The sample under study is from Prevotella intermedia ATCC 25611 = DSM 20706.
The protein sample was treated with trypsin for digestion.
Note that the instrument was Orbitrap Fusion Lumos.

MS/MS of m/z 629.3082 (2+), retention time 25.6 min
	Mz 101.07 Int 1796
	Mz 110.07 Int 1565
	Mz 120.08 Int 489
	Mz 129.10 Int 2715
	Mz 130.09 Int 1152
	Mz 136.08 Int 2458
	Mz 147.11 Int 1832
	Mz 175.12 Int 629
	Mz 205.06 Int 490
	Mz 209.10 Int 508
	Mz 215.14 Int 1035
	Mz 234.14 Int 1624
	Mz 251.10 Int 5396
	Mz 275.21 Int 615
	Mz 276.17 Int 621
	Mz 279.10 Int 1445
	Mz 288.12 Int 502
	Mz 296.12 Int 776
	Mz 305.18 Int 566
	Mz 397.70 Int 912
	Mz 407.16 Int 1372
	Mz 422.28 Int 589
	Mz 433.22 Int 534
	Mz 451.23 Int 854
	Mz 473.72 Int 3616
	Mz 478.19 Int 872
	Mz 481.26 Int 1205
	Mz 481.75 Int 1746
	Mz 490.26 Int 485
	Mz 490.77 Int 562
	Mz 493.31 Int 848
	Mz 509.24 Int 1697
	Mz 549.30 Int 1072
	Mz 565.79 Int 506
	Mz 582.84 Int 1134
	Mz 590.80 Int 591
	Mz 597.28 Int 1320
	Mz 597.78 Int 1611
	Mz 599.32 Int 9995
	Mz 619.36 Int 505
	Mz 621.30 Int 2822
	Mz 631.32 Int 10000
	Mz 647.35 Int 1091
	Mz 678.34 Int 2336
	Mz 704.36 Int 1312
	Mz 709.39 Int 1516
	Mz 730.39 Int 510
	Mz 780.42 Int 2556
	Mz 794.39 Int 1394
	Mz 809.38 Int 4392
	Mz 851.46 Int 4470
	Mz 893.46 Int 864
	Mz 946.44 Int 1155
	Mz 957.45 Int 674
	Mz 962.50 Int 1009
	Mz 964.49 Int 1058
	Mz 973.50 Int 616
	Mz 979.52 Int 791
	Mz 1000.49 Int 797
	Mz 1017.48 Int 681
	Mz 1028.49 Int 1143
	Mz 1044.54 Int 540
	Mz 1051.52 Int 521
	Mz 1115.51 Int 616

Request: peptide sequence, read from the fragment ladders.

With m/z 629.3082 and charge 2+, the precursor has a neutral mass of 1256.602 Da.

In the y series, reading runs from the C-terminus and begins at water plus a proton (19.018):
y1 147.11: +128.09 = K
y2 275.21: +128.10 = K
y3 422.28: +147.07 = F
y4 493.31: +71.03 = A
y6 709.39: +216.08 = a gap (could be D + T, or E + S, in either order)
y7 780.42: +71.03 = A
y8 851.46: +71.04 = A
y9 979.52: +128.06 = Q
Taking the last y ion from MH+ leaves 278.09 = a gap (could be D + Y, or F + M, or M + M(+15.99), in either order)

We read the b series from the N-terminus, starting from a proton (1.007):
b2 279.10: +278.09 = a gap (could be D + Y, or F + M, or M + M(+15.99), in either order)
b3 407.16: +128.06 = Q
b4 478.19: +71.03 = A

Together the steps give <278.09>QAA<216.08>AFKK, with each open stretch written as its mass.

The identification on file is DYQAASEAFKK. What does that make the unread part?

278.09 = DY (calculated 278.090)
216.08 = SE (calculated 216.075)
Its calculated mass is 1256.604 Da, and the precursor gives 1256.602.

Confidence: 0.99
Assignments: 251.10 a(2)+, 851.46 y(8)+, 129.10 y(1)-H2O+, 780.42 y(7)+, 136.08 Imm-Y, 147.11 y(1)+, 101.07 Imm-Q, 481.75 y(9)-NH3++, 709.39 y(6)+, 279.10 b(2)+, 407.16 b(3)+, 481.26 y(9)-H2O++, 130.09 y(1)-NH3+, 962.50 y(9)-NH3+, 478.19 b(4)+, 493.31 y(4)+, 979.52 y(9)+, 275.21 y(2)+, 422.28 y(3)+, 490.77 y(9)++ iso1, 288.12 internal ASE, 120.08 Imm-F, 490.26 y(9)++